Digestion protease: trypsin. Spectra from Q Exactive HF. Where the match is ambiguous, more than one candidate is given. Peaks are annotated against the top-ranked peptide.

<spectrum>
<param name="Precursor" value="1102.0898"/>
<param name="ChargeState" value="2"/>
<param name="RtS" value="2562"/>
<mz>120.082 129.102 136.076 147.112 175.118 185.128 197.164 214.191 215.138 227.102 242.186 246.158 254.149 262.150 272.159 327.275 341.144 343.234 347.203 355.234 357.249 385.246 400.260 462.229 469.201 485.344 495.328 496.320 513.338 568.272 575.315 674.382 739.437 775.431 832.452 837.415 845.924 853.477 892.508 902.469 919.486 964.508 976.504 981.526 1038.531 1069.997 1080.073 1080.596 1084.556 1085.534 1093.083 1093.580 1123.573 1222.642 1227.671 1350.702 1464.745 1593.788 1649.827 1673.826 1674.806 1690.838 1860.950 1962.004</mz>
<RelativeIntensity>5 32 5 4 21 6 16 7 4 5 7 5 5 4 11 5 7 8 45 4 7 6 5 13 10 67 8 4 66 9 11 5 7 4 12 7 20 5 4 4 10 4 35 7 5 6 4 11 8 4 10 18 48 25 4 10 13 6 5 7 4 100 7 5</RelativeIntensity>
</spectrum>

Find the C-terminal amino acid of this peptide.
It is arginine (R).

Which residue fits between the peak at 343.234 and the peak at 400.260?
The residue mass of glycine (G) is 57.021, which matches the gap of 57.026.

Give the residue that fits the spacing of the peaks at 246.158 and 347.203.
Gap of 101.045 observed, consistent with residue mass 101.048 for threonine (T).

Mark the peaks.
mz,ion
120.082,imm(F)
175.118,y(1)
214.191,a(2)
215.138,internal IT
242.186,b(2)
246.158,y(2)
254.149,internal ITG-H2O
272.159,internal ITG
343.234,b(3)
347.203,y(3)
385.246,internal ITGL
400.260,b(4)
462.229,y(4)
485.344,a(5)
495.328,b(5)-H2O
513.338,b(5)
568.272,internal PDNQI
575.315,y(5)
674.382,y(6)
775.431,y(7)
832.452,y(8)
837.415,y(16)-NH3++
845.924,y(16)++
902.469,y(17)++
919.486,y(9)
976.504,y(10)
1080.596,b(10)
1093.083,precursor-H2O++
1093.580,precursor-NH3++
1123.573,y(11)
1227.671,b(11)
1593.788,y(15)
1673.826,y(16)-NH3
1690.838,y(16)
1860.950,y(18)
1962.004,y(19)

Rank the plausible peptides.
#1 KITGLPDNQIFGSGTVLDTAR	0.90
#2 KITGLPDQNIFGSGTVLDTAR	0.10
The order of two neighbouring residues is in doubt.